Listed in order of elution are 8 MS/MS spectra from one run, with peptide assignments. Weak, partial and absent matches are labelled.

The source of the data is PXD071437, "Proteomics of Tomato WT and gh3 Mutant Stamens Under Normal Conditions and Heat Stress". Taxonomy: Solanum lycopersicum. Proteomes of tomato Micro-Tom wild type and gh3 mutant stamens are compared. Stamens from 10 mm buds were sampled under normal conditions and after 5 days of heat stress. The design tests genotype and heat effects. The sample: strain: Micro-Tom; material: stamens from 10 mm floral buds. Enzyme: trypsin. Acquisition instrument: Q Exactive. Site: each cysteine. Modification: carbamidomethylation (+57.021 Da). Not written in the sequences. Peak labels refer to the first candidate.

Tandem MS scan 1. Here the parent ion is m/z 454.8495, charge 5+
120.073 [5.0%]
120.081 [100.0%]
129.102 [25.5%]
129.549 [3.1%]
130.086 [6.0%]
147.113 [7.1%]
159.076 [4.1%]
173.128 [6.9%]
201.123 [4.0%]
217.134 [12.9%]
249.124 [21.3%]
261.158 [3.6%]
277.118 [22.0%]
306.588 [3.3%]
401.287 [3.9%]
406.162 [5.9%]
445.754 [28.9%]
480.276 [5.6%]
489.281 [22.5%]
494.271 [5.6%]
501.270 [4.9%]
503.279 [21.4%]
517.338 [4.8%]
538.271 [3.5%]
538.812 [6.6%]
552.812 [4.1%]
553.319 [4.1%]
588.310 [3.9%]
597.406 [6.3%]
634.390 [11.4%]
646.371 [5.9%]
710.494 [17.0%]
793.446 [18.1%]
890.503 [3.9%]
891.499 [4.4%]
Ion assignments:
147.113	y1
517.338	y4
646.371	y5
793.446	y6
890.503	y7
445.754	y7^2
159.076	b2
538.271	b5
503.279	b10^2
552.812	b11^2
129.102	y1-H2O
130.086	y1-NH3
501.270	y8-H2O^2
494.271	b10-H2O^2
249.124	int. FE-CO
277.118	int. FE
406.162	int. FEE
120.081	imm F
553.319	b11^2+i
891.499	y7+i
Ranked matches: {"GTNHKPLTGVVFEPFEELKK": 0.90}
Mods: none | Share of listed intensity explained: 72% | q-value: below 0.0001 | Observed mass: 2269.211 Da

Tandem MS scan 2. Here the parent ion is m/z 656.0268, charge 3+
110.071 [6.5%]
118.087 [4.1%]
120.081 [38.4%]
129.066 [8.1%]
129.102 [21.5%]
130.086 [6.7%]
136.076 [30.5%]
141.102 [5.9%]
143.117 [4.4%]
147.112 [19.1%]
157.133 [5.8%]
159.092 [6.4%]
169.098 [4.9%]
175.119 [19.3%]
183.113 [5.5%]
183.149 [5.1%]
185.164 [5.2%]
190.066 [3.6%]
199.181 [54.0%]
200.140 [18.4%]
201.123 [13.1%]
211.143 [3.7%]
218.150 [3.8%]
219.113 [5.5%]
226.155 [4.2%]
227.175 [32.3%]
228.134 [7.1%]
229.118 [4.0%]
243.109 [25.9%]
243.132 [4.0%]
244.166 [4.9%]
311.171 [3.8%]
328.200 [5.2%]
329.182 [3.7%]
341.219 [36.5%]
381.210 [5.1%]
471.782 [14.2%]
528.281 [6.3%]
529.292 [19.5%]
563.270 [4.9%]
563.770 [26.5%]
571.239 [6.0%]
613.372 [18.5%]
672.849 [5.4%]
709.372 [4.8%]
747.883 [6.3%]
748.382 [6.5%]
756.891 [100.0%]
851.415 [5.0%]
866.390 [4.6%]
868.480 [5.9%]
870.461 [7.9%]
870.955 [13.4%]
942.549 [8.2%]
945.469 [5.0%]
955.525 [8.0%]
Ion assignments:
175.119	y1
942.549	y9
471.782	y9^2
529.292	y10^2
672.849	y13^2
756.891	y15^2
870.461	y17^2
227.175	b2
341.219	b3
747.883	y15-H2O^2
748.382	y15-NH3^2
199.181	a2
129.066	int. GA
141.102	int. PA-CO
169.098	int. PA
183.149	int. IP-CO
200.140	int. LN-CO
211.143	int. IP
228.134	int. LN
571.239	int. PATADD
870.955	y17^2+i
Ranked matches: {"LLNIPATADDGEALGAIRR": 0.90}
Mods: none | Share of listed intensity explained: 54% | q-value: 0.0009 | Observed mass: 1965.059 Da

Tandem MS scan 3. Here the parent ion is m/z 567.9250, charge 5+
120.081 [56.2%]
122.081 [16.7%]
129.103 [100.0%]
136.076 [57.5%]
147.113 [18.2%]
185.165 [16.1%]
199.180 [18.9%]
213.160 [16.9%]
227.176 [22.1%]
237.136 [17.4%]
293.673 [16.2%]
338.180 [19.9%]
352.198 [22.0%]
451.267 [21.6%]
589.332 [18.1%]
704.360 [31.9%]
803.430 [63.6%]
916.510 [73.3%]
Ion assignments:
147.113	y1
589.332	y5
704.360	y6
803.430	y7
916.510	y8
352.198	b3
451.267	b4
129.103	y1-H2O
185.165	int. VL-CO
199.180	int. LL-CO
213.160	int. VL
227.176	int. LL
237.136	int. HV
136.076	imm Y
Ranked matches: {"LTHVYTAVLKPNNELLILVDGEQKK": 0.90}
Mods: none | Share of listed intensity explained: 82% | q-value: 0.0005 | Observed mass: 2834.589 Da

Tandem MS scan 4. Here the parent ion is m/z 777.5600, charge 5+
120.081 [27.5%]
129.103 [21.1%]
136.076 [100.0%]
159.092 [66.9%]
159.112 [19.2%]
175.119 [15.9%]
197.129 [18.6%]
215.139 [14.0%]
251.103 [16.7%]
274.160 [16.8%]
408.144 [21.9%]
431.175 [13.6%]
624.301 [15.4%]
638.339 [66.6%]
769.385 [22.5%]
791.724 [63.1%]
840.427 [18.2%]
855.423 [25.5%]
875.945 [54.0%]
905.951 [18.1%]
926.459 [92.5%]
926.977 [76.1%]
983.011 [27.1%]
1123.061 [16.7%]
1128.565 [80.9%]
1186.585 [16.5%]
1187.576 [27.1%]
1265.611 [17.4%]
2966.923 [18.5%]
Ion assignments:
175.119	y1
638.339	y6
769.385	y7
1128.565	y10
1265.611	y11
840.427	y15^2
875.945	y16^2
926.459	y17^2
983.011	y18^2
1186.585	y21^2
197.129	int. PV
215.139	int. IT
251.103	int. SY
431.175	int. SVED
136.076	imm Y
159.092	imm W
Ranked matches: {"WSYDGVEINDM(+15.99)SVEDYITATANKHPVYMPHTAGR": 0.90}
Mods: oxidation on M11 | Share of listed intensity explained: 64% | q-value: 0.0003 | Observed mass: 3882.764 Da

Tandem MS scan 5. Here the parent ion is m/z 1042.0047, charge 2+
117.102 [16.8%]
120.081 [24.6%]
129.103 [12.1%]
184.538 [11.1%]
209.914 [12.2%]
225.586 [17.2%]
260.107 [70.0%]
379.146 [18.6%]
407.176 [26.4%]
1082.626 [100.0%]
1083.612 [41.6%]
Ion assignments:
1082.626	y10
260.107	b2
407.176	b3
129.103	y1-H2O
379.146	int. CFA
120.081	imm F
Ranked matches: {"VCFATCFDPNILADLQAK": 0.60}
Observed mass: 2081.995 Da

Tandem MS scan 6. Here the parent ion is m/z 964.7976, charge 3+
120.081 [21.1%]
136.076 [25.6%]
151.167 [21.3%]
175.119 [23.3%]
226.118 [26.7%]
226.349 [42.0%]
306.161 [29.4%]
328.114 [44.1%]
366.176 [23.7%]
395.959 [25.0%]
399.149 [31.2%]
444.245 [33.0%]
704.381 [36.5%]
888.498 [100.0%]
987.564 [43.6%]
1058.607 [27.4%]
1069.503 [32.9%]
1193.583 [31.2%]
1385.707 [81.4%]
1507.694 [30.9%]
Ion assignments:
175.119	y1
306.161	y2
704.381	y6
888.498	y8
987.564	y9
1058.607	y10
1385.707	y13
1193.583	b10
1507.694	b13
328.114	int. PDD
136.076	imm Y
Ranked matches: {"IYDGMYHSLIQGEPDDAVAIVLADMR": 0.90}
Mods: none | Share of listed intensity explained: 65% | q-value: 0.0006 | Observed mass: 2891.371 Da

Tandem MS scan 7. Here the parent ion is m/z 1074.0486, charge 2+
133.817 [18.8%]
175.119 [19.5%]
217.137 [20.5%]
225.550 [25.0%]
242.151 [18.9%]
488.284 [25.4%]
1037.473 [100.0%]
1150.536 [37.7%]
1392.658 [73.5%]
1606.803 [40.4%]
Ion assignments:
175.119	y1
488.284	y4
1037.473	y9
1150.536	y10
1392.658	y12
1606.803	y14
242.151	b2
Ranked matches: {"QLGLETLEILSMTDDALER": 0.90}
Mods: none | Share of listed intensity explained: 83% | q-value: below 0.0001 | Observed mass: 2146.083 Da

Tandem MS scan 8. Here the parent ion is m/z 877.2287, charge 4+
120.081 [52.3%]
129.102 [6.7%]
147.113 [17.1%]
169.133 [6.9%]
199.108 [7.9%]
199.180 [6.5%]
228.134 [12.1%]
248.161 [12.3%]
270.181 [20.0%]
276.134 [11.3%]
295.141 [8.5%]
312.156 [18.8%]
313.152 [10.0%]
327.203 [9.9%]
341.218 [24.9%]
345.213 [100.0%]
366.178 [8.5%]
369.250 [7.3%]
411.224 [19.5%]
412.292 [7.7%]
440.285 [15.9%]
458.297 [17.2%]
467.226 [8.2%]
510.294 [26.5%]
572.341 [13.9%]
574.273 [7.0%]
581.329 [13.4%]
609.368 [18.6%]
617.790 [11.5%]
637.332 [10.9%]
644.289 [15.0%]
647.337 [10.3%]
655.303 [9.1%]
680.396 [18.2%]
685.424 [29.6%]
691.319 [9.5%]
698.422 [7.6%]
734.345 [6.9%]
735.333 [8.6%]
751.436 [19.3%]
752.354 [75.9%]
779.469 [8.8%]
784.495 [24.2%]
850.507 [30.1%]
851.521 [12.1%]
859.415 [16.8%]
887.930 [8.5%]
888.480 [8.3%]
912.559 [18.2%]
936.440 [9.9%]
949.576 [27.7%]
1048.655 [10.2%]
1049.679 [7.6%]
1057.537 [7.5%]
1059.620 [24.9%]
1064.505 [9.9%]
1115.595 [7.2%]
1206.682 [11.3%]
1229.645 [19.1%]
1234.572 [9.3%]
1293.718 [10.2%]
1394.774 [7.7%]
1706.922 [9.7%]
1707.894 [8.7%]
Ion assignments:
147.113	y1
248.161	y2
345.213	y3
458.297	y4
572.341	y5
685.424	y6
784.495	y7
912.559	y8
1059.620	y9
1206.682	y10
1293.718	y11
1394.774	y12
1706.922	y15
1229.645	y23^2
270.181	b3
369.250	b4
440.285	b5
751.436	b8
850.507	b9
949.576	b10
327.203	y3-H2O
129.102	a2
412.292	a5
199.108	int. PT
228.134	int. QV
276.134	int. FQ
295.141	int. PSQ-H2O
312.156	int. PVD
313.152	int. PSQ
341.218	int. QVL
366.178	int. PPGN
411.224	int. PVDV
467.226	int. PPGNT
510.294	int. PVDVV
120.081	imm F
Ranked matches: {"VGLVAPVDVVVPPGNTGLDPSQTSFFQVLNIPTK": 0.99}
Mods: none | Share of listed intensity explained: 65% | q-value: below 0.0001 | Observed mass: 3504.886 Da